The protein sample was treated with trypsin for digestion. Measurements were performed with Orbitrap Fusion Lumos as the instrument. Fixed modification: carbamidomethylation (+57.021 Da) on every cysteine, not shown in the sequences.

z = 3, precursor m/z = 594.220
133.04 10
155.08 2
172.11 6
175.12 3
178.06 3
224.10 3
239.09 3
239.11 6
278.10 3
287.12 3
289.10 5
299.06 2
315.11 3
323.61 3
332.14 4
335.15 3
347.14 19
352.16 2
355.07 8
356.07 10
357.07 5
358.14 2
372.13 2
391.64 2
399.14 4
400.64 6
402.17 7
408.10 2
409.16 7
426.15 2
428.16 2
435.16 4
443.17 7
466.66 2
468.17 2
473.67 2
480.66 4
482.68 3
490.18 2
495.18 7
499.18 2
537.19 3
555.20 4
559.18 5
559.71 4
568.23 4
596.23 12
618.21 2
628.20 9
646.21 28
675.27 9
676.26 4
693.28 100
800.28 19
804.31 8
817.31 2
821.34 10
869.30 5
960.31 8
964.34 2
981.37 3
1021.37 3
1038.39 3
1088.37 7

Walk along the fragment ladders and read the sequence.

With m/z 594.220 and charge 3+, the precursor has a neutral mass of 1779.638 Da.

y ions read from the C-terminal end; the starting point is water plus a proton (19.018):
y1 175.12: +156.10 = R
y2 335.15: +160.03 = C(+57.02)
y3 495.18: +160.03 = C(+57.02)
y4 596.23: +101.05 = T
y5 693.28: +97.05 = P
y6 821.34: +128.06 = Q
y7 981.37: +160.03 = C(+57.02)
y8 1038.39: +57.02 = G
Step from the final y ion to the whole peptide (MH+): 742.26 = a gap, left open

b ladder as read from the N-terminus, with a proton (1.007) as the base:
b2 239.11: +238.10 = a gap, perhaps H + T
b3 399.14: +160.03 = C(+57.02)
b4 559.18: +160.04 = C(+57.02)
b5 646.21: +87.03 = S
b7 800.28: +154.07 = a gap, perhaps G + P
b8 960.31: +160.03 = C(+57.02)
b9 1088.37: +128.06 = Q

Joining the ladders at b 646.21 and y 1038.39: 97.05 = P

From these steps alone: <gap 238.10>CCSPGCQPTCCR.

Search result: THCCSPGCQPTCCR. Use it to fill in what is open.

238.10: TH, 238.107 by calculation
Its calculated mass is 1779.637 Da, and the precursor gives 1779.638.

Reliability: 99%
Identified fragments: 133.04 -> Imm-C(cam) | 155.08 -> int PG | 175.12 -> y1 | 239.11 -> b2 | 289.10 -> int CQ | 315.11 -> int PGC | 323.61 -> b5++ | 335.15 -> y2 | 347.14 -> y5++ | 372.13 -> b6++ | 391.64 -> b7-H2O++ | 399.14 -> b3 | 400.64 -> b7++ | 402.17 -> y6-H2O++ | 408.10 -> int CCS | 443.17 -> int PGCQ | 480.66 -> b8++ | 482.68 -> y7-NH3++ | 495.18 -> y3 | 559.18 -> b4 | 559.71 -> y9-NH3++ | 568.23 -> y9++ | 596.23 -> y4 | 618.21 -> a5 | 628.20 -> b5-H2O | 646.21 -> b5 | 675.27 -> y5-H2O | 693.28 -> y5 | 800.28 -> b7 | 804.31 -> y6-NH3 | 821.34 -> y6 | 960.31 -> b8 | 964.34 -> y7-NH3 | 981.37 -> y7 | 1021.37 -> y8-NH3 | 1038.39 -> y8 | 1088.37 -> b9